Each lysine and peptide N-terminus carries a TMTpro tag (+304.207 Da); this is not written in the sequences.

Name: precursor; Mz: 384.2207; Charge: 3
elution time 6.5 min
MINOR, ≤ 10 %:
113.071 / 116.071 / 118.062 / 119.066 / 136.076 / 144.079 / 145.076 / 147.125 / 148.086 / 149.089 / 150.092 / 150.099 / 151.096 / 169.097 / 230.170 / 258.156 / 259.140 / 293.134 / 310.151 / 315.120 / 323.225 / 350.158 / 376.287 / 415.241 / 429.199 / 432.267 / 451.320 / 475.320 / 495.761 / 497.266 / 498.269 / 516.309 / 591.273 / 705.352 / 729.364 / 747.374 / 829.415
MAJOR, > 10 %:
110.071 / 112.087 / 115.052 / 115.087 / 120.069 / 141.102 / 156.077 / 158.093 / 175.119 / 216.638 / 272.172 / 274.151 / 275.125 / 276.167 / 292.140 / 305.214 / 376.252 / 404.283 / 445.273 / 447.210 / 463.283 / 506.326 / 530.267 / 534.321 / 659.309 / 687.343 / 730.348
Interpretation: VAEDRTR
ID confidence: secure
Monoisotopic mass: 1149.6427 Da; Intensity explained: 34%; Backbone bonds with an ion: 6 of 6; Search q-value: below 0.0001; Protein: Polypeptide N-acetylgalactosaminyltransferase 2 (GALNT2, Q10471); Position in protein: 241-247; Protein's organism: Homo sapiens; Order not fixed by the main ion series: none
What each peak is: 175.119 y1 +R; 276.167 y2 +T; 432.267 y3 +R; 216.638 y3^2; 274.151 y4^2 +D; 747.374 y6 +AE; 404.283 b1 +V; 475.320 b2 +A; 158.093 y1-NH3; 258.156 y2-H2O; 259.140 y2-NH3; 415.241 y3-NH3; 530.267 y4-NH3; 659.309 y5-NH3; 729.364 y6-H2O; 730.348 y6-NH3; 376.287 a1; 112.087 imm(R-NH3); 305.214 whole tag

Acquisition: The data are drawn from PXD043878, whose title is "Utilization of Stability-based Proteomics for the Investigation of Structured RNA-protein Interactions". Sample: Homo sapiens. Sample conditions: strain: LNCaP; material: nuclear lysate. Proteolysis: trypsin. Note that the data were acquired on Orbitrap Exploris 480 with HCD fragmentation.